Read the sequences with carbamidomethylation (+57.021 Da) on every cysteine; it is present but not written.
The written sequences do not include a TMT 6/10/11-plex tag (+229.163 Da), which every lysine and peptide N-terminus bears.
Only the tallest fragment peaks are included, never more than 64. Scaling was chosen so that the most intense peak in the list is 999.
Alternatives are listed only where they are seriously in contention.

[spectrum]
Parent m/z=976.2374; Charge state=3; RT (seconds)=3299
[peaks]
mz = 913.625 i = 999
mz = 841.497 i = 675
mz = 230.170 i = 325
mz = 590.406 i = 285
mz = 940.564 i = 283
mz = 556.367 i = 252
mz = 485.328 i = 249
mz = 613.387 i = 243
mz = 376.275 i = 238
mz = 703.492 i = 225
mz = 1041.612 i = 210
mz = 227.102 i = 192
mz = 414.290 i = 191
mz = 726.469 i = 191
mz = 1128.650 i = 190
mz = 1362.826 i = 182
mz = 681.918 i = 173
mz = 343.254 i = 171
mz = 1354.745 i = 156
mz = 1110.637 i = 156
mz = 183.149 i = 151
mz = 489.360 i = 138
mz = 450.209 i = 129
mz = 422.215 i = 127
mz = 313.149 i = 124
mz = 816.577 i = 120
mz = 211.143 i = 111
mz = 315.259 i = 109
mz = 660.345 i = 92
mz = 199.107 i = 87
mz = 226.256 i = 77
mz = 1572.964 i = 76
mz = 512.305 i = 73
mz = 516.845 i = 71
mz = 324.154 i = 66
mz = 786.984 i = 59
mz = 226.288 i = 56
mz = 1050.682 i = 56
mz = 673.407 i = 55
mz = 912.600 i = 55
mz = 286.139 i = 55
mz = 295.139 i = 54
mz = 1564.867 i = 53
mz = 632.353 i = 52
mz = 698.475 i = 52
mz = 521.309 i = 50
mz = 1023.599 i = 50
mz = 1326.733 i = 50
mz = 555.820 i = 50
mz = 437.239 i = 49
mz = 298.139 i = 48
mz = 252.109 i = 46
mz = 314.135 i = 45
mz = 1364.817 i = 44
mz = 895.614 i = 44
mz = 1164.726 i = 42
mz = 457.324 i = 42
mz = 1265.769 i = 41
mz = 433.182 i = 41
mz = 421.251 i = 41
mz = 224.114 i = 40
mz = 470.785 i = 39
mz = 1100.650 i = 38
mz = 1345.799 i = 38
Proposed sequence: IAAAGLDVTSPEPLPTNHPLLTLK, probability 99%
Intensity explained: 90%; Cleavages seen: 21 of 23; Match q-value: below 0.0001; Protein: Glyoxylate reductase/hydroxypyruvate reductase (GRHPR, Q9UBQ7); Species: Homo sapiens; Order not fixed by the main ion series: P11-E12, P13-L14
Fragment assignments: 183.149 is internal PL-28, 199.107 is internal PT, 211.143 is internal PL, 224.114 is internal NH-28, 227.102 is internal PE, 230.170 is cleaved tag, 252.109 is internal NH, 286.139 is internal GLD, 295.139 is internal PTN-18, 313.149 is internal PTN, 314.135 is internal SPE, 315.259 is a1, 324.154 is internal PEP, 343.254 is b1, 376.275 is y1, 414.290 is b2, 437.239 is internal PEPL, 450.209 is internal PTNH, 485.328 is b3, 489.360 is y2, 516.845 is y7-18^2, 556.367 is b4, 590.406 is y3, 613.387 is b5, 660.345 is internal PLPTNH, 673.407 is y10-17^2, 681.918 is y10^2, 698.475 is a6, 703.492 is y4, 726.469 is b6, 786.984 is y12^2, 816.577 is y5, 841.497 is b7, 895.614 is y6-18, 913.625 is y6, 940.564 is b8, 1023.599 is b9-18, 1041.612 is b9, 1050.682 is y7, 1100.650 is a10, 1110.637 is b10-18, 1128.650 is b10, 1164.726 is y8, 1265.769 is y9, 1345.799 is y10-17, 1354.745 is b12, 1362.826 is y10, 1564.867 is b14, 1572.964 is y12

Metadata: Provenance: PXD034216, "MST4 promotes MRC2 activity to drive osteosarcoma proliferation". The sample was taken from Homo sapiens. Conditions of this sample: strain: SaOS-2; material: osteosarcoma cells; tmt mix: MST4 overexpression and empty vector control, three replicates each. The proteins underwent trypsin digestion. Mass spectrometer Orbitrap Fusion, fragmentation HCD.